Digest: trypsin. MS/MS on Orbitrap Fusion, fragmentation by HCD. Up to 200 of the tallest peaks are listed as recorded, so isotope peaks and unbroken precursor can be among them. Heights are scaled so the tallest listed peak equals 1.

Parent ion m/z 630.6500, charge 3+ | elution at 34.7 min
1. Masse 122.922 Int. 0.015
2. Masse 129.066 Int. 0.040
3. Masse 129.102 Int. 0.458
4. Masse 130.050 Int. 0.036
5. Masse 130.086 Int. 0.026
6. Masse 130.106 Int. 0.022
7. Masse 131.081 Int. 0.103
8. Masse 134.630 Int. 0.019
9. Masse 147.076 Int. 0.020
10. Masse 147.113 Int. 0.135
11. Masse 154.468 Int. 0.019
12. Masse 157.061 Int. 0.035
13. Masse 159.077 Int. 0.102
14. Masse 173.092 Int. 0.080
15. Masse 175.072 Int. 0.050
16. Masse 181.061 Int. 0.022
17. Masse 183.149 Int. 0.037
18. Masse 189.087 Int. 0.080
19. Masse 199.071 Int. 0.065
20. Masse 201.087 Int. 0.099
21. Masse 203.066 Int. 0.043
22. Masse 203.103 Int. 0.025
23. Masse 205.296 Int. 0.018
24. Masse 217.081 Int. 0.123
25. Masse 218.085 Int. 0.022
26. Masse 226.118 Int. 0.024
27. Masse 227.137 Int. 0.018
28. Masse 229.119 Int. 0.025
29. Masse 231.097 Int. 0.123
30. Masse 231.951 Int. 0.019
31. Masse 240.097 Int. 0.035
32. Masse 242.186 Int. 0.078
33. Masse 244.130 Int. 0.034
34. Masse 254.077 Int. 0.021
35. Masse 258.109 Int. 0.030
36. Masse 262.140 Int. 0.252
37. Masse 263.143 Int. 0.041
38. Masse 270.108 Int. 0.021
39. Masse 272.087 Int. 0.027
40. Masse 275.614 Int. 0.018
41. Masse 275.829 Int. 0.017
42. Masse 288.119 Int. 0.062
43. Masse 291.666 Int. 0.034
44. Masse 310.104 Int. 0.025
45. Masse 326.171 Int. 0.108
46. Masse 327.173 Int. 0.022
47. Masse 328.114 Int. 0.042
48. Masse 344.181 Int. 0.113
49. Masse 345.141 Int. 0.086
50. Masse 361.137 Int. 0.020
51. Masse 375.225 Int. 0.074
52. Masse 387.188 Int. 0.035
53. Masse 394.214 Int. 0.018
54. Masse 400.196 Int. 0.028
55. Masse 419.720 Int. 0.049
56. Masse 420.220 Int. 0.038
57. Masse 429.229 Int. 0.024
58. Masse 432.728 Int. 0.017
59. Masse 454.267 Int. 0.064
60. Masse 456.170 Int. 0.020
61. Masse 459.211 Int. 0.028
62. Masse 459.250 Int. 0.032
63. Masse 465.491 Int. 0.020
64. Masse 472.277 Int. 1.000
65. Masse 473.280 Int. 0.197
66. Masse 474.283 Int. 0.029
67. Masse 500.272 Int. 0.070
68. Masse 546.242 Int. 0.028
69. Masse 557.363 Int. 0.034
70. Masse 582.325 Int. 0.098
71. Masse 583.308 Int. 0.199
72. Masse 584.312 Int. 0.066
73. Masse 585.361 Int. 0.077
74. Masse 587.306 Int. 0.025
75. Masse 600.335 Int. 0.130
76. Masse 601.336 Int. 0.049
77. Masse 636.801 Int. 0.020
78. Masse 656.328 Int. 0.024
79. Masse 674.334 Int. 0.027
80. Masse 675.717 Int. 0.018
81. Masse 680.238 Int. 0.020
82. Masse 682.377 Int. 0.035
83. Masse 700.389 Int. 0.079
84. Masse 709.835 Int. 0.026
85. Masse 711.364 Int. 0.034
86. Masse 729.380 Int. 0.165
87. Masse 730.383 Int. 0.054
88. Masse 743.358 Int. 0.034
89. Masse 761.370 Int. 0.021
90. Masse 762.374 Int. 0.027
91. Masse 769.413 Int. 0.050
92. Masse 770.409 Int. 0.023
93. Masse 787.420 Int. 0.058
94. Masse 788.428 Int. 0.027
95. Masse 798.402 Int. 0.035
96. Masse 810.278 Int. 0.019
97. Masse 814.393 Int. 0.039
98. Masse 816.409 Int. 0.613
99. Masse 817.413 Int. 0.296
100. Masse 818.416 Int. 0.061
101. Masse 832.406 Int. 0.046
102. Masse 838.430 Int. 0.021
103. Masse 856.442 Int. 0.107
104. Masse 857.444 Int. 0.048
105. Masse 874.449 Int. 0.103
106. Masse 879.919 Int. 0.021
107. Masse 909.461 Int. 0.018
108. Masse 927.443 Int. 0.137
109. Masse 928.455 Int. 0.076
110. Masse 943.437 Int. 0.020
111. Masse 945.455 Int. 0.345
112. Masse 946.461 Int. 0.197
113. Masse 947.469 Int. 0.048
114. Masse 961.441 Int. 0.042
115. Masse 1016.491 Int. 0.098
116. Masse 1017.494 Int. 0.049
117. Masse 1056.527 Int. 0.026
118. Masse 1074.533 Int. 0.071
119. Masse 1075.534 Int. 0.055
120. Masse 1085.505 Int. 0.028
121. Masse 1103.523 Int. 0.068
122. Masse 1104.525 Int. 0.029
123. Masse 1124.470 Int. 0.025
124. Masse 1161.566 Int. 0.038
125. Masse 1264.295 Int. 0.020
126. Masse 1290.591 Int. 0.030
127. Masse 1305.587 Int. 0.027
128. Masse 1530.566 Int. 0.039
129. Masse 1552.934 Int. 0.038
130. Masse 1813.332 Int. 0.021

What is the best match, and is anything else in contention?
1. IKTELN(deam)SSAESEQPLDK [high, 99%]

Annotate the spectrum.
b4+ 472.277
y7+ 816.409
y1-H2O+ 129.102
y8+ 945.455
y7+ isotope 817.413
y2+ 262.140
y5-NH3+ 583.308
b4+ isotope 473.280
y8+ isotope 946.461
y6+ 729.380
y8-H2O+ 927.443
y1+ 147.113
y5+ 600.335
int ES 217.081
int TE 231.097
int TEL 344.181
int PLD 326.171
b8-H2O+ 856.442
b8+ 874.449
int SA-CO 131.081
int SA 159.077
int AE 201.087
y9+ 1016.491
y5-H2O+ 582.325
int SEQ 345.141
int AE-CO 173.092
int ES-CO 189.087
b6+ 700.389
b2+ 242.186
b5+ 585.361
y3+ 375.225
b10+ 1074.533
y10+ 1103.523
y5-NH3+ isotope 584.312
int ES-H2O 199.071
b4-H2O+ 454.267
int SAE 288.119
y7+ 2nd isotope 818.416
b7+ 787.420
b10+ isotope 1075.534
y6+ isotope 730.383
b7-H2O+ 769.413
int SS 175.072
y5+ isotope 601.336
y9+ isotope 1017.494
y8+ 2nd isotope 947.469
b8-H2O+ isotope 857.444
int N(deam)S 203.066
y2+ isotope 263.143
b11+ 1161.566
b6-H2O+ 682.377
int EQ-H2O 240.097
int SS-H2O 157.061
y7-H2O+ 798.402
a5+ 557.363
y6-H2O+ 711.364
y2-H2O+ 244.130
y5-H2O++ 291.666
int EQ 258.109
b4+ 2nd isotope 474.283
y10+ isotope 1104.525
y10-H2O+ 1085.505
int TELN(deam) 459.211
y7-NH3++ 400.196
b7+ isotope 788.428
y12+ 1305.587
y1-NH3+ 130.086
b10-H2O+ 1056.527
b13++ 709.835
int LN(deam) 229.119
int TE-CO 203.103
int QP 226.118
int ES isotope 218.085
y1-H2O+ isotope 130.106
int PLD isotope 327.173
y16-H2O++ 879.919
int SAE-H2O 270.108
int SS-CO 147.076
int N(deam)SSA 361.137
b12-H2O++ 636.801
b7++ 394.214